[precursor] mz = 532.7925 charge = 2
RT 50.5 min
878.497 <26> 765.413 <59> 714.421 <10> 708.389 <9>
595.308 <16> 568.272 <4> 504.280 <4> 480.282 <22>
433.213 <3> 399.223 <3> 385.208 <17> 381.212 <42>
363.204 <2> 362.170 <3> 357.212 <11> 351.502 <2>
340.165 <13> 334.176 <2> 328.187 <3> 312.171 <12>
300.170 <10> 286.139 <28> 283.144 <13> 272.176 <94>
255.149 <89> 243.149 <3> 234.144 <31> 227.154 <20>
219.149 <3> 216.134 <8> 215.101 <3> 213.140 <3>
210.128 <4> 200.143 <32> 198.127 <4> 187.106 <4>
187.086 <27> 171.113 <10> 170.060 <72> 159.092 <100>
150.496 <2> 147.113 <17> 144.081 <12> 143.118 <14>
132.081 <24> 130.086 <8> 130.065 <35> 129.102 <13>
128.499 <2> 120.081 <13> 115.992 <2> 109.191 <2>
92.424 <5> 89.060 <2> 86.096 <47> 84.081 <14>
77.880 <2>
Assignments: 84.081 immonium K-NH3 | 86.096 immonium L/I | 120.081 immonium F | 129.102 y1-H2O | 130.086 y1-NH3 | 143.118 internal LG-CO | 147.113 y1 | 159.092 immonium W | 171.113 internal LG | 187.106 internal DV-CO | 215.101 internal DV | 216.134 y2-H2O | 234.144 y2 | 272.176 a2 | 286.139 internal GID | 300.170 b2 | 328.187 internal IDV | 334.176 internal VFS | 362.170 internal DVF | 363.204 y3-H2O | 381.212 y3 | 385.208 internal GIDV | 399.223 internal LGID | 480.282 y4 | 595.308 y5 | 708.389 y6 | 765.413 y7 | 878.497 y8
Matches:
#1 WLGIDVFSK | 0.99
Modified residues: none
Chemical formula: C52H77N11O13
Calculated mass: 1063.5702 Da
Matched intensity: 60%
Bonds covered: 8 of 8
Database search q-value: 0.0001
Measured neutral mass: 1063.570 Da
Order taken from the database: none

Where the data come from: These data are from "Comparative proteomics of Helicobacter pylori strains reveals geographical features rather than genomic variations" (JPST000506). The peptides come from proteins digested with trypsin.